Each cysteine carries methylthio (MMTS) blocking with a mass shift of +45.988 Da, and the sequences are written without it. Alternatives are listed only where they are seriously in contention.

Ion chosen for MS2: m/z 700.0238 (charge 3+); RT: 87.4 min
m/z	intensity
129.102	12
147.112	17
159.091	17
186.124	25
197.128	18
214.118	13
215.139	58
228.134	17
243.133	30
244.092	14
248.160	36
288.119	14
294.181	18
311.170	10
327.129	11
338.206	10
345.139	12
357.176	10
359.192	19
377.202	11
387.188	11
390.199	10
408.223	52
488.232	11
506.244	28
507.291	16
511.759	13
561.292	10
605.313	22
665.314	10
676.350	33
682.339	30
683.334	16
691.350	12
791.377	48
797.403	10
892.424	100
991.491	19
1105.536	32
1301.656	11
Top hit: EILNETPPVNVTDAVEETK, 0.99
Formula: C90H148N22O35 | Precursor error: +0.9 ppm | Explained intensity: 91% | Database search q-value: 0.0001 | Taxon: Marchantia polymorpha | Measured neutral mass: 2097.050 Da | Residues the ladder does not order: E1-I2, L3-P7, P8-V9
Peak labels: y1-H2O 129.102, y1 147.112, internal-VN-CO 186.124, internal-PV 197.128, internal-VN 214.118, a2 215.139, internal-LN 228.134, b2 243.133, internal-NE 244.092, y2 248.160, internal-TDA 288.119, internal-PPV 294.181, internal-PVN 311.170, internal-NET-H2O 327.129, b3-H2O 338.206, internal-NET 345.139, internal-LNE 357.176, y3-H2O 359.192, y3 377.202, y7-H2O^2+ 387.188, internal-PPVN 408.223, y4-H2O 488.232, y4 506.244, internal-PPVNV 507.291, y5 605.313, y6 676.350, b6-H2O 682.339, y13-NH3^2+ 691.350, y7 791.377, b7 797.403, y8 892.424, y9 991.491, y10 1105.536, y12 1301.656

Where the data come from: Species of origin: Marchantia polymorpha. The peptides come from proteins digested with trypsin. Spectra were recorded on Orbitrap Exploris 480 using HCD fragmentation.